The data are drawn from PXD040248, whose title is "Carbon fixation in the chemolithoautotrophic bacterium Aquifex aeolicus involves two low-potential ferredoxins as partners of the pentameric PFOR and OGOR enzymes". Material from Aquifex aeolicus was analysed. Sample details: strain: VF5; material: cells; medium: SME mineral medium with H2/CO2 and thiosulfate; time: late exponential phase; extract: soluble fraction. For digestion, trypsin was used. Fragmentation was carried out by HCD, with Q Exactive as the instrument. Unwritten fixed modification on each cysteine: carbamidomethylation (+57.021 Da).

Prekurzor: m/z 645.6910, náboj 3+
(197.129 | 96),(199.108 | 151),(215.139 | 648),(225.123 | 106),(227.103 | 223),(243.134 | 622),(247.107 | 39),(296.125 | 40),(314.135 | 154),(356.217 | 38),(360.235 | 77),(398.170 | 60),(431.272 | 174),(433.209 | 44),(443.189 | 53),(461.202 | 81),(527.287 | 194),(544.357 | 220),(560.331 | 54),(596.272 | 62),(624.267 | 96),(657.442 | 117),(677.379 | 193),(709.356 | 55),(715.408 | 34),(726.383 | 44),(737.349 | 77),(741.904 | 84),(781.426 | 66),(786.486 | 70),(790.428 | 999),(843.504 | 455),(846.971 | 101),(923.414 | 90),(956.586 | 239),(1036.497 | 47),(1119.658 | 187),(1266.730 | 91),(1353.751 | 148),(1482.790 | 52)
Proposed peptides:
1) ELIPESFYLGEILAGRK	99%
Bond coverage: 13 of 16; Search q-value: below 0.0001; Protein: Phosphoribosylformylglycinamidine cyclo-ligase (purM, O66968); Residues: 310-326; Taxon: Aquifex aeolicus; Residues whose order the peaks leave open: E1-L2, G15-K17
Marked peaks: internal PE-CO 199.11; a2 215.14; b2-H2O 225.12; internal PE 227.10; b2 243.13; internal PES-H2O 296.13; internal PES 314.14; b3 356.22; y3 360.24; internal SFY 398.17; y4 431.27; internal PESF 461.20; y14+++ 527.29; y5 544.36; y10++ 560.33; internal PESFY 624.27; y6 657.44; y12++ 677.38; internal PESFYL 737.35; y13++ 741.90; y14-H2O++ 781.43; y7 786.49; y14++ 790.43; y8 843.50; y15++ 846.97; y9 956.59; y10 1119.66; y11 1266.73; y12 1353.75; y13 1482.79